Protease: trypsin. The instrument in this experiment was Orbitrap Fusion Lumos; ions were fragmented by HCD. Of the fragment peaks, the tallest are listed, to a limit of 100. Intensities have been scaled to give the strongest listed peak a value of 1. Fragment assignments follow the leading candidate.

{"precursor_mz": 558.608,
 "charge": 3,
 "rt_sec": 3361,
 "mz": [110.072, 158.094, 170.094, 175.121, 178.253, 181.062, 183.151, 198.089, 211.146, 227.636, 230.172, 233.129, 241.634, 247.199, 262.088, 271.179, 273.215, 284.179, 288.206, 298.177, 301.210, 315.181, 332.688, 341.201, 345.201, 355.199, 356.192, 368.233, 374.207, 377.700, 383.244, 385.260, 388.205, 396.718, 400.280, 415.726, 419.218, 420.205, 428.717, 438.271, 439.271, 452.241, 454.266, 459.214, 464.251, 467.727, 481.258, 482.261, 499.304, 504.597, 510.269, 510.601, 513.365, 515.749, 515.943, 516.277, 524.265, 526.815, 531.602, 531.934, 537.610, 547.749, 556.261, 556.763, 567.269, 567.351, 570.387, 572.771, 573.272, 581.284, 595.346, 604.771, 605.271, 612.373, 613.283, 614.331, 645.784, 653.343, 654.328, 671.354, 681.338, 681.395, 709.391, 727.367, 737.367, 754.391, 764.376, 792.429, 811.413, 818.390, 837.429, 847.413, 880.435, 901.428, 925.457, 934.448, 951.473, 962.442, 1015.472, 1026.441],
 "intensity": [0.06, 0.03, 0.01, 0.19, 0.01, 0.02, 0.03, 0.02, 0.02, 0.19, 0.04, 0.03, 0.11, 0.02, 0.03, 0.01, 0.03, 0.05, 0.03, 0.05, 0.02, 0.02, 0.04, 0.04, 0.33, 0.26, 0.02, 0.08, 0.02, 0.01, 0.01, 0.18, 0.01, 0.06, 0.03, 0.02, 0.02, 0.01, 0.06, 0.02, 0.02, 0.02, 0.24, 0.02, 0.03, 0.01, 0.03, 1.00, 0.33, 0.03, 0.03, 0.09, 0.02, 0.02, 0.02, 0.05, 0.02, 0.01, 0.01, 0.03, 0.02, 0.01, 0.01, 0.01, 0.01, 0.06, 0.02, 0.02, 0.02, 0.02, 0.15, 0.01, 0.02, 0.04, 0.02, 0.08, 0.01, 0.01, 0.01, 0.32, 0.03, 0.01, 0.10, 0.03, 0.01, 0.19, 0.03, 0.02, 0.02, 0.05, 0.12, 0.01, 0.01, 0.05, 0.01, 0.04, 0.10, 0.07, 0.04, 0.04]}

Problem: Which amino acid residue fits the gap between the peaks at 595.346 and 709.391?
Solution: The observed gap, 114.045, agrees with the residue mass of asparagine (N), 114.043.

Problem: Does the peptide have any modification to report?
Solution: Yes, it has a TMT 6/10/11-plex tag on the N-terminus, oxidation on M5 and oxidation on M6.

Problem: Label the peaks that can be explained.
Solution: imm(H) 110.072, y1-NH3 158.094, y1 175.121, internal PL-CO 183.151, internal PL 211.146, tag ion 230.172, b2 2+ 241.634, internal NM(ox) 262.088, y2-NH3 271.179, y2 288.206, b3 2+ 298.177, b1 345.201, b4 2+ 355.199, y3-NH3 368.233, y3 385.260, b5-NH3 2+ 420.205, b5 2+ 428.717, a2 454.266, b2-H2O 464.251, b2 482.261, y4 499.304, a3 567.351, b3 595.346, y5 614.331, y6-H2O 653.343, y6-NH3 654.328, y6 671.354, a4 681.395, b4 709.391, y7-CH4SO 754.391, b5-CH4SO 792.429, y7 818.390, y8-CH4SO 901.428, y9-CH4SO 1015.472

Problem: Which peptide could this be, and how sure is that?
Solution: (tmt)-DHINM(ox)M(ox)GDNPLR 99%

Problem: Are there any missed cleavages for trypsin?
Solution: None present.